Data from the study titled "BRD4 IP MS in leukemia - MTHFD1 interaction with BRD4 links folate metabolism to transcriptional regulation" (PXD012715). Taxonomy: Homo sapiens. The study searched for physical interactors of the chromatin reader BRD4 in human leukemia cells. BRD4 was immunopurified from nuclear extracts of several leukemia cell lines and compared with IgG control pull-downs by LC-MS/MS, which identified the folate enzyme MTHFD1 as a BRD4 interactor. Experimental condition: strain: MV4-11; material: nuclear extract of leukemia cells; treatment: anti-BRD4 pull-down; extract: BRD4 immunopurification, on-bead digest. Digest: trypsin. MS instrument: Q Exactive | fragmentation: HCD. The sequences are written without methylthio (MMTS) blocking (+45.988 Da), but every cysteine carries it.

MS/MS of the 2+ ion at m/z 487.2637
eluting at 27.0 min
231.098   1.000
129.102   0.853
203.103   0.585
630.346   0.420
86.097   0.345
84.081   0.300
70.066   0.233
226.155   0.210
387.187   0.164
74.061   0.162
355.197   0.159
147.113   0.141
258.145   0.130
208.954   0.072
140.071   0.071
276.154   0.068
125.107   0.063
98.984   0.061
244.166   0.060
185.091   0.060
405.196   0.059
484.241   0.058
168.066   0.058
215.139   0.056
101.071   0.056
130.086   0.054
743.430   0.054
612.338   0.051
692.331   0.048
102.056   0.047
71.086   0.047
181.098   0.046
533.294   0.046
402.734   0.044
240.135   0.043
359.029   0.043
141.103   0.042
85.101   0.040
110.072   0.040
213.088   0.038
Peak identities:
m/z 147.11: y1
m/z 276.15: y2
m/z 405.20: y3
m/z 533.29: y4
m/z 630.35: y5
m/z 743.43: y6
m/z 231.10: b2
m/z 129.10: y1-H2O
m/z 130.09: y1-NH3
m/z 258.15: y2-H2O
m/z 387.19: y3-H2O
m/z 612.34: y5-H2O
m/z 213.09: b2-H2O
m/z 74.06: a1
m/z 203.10: a2
m/z 226.16: int. PK
m/z 355.20: int. PKE
m/z 484.24: int. PKEE
m/z 70.07: immonium P
m/z 84.08: immonium K-NH3
m/z 86.10: immonium L/I
m/z 102.06: immonium E
Peptide candidates: {"TEIPKEEK": "99%"}
Mods: none | Molecular formula: C42H72N10O16 | Calculated mass: 972.5128 Da | Error: +0.1 ppm | Source protein: 60 kDa heat shock protein, mitochondrial (HSPD1, P10809) | Location: 547-554 | Measured neutral mass: 972.513 Da